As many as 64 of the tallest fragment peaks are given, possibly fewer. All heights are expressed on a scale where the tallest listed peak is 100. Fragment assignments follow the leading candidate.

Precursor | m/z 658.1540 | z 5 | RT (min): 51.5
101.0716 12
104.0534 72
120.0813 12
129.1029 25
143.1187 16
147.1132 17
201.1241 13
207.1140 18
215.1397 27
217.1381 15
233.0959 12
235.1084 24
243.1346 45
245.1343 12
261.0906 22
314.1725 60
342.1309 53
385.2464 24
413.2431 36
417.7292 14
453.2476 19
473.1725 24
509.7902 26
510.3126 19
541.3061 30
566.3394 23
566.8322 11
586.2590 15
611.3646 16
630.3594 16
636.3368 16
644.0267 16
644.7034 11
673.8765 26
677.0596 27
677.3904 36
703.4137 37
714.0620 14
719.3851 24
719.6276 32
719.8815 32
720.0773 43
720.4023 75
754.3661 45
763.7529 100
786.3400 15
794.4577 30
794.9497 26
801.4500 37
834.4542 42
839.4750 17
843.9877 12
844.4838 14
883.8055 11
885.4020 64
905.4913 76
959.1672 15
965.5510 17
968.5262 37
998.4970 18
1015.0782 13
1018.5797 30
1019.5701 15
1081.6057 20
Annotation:
y1 +K: 147.1132
y7: 703.4137
y8 +M: 834.4542
y8^2: 417.7292
y9 +A: 905.4913
y9^2: 453.2476
y10 +I: 1018.5797
y10^2: 509.7902
y11^2 +L: 566.3394
y12^2 +Q: 630.3594
y13^2 +S: 673.8765
y15^2 +LQ: 794.4577
y16^2 +V: 843.9877
y18^2 +DK: 965.5510
y18^3: 644.0267
y19^2 +V: 1015.0782
y19^3: 677.0596
y20^3 +E: 720.0773
y21^3 +M: 763.7529
y22^3 +L: 801.4500
b2 +LE: 243.1346
b3 +A: 314.1725
b4 +V: 413.2431
b7 +PED: 754.3661
b8 +M: 885.4020
b9 +L: 998.4970
y1-H2O: 129.1029
a2: 215.1397
a4: 385.2464
internal-ML-CO: 217.1381
internal-ME-CO: 233.0959
internal-ML: 245.1343
internal-ME: 261.0906
internal-PED: 342.1309
internal-PEDM: 473.1725
internal-PEDML: 586.2590
imm Q: 101.0716
imm M: 104.0534
y19^3 M+1: 677.3904
y16^2 M+1: 844.4838
Best match: LEAVPEDMLMEVDKVLQSQLIAMGGKEGKK (confident)
PTMs: none; Theoretical neutral mass: 3285.7023 Da; Share of listed intensity explained: 71%; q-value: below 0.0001; Source protein: Flagellar motor switch protein FliG (fliG, Q72FA2); Protein positions: 169-198; Protein's organism: Nitratidesulfovibrio vulgaris; Precursor neutral mass: 3285.734 Da; Residues the ladder does not order: L1-E2, P5-D7, D13-K14, L16-Q17, G24-K29

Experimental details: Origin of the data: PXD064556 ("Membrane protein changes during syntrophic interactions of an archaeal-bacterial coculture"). Species in the dataset: Nitratidesulfovibrio vulgaris str. Hildenborough and Methanococcus maripaludis S2. Sample details: material: whole cells; medium: CCMA medium, anaerobic, 37 °C; time: stationary phase. Proteins were digested with trypsin. The spectra come from Orbitrap Exploris 480, and fragmentation was by HCD.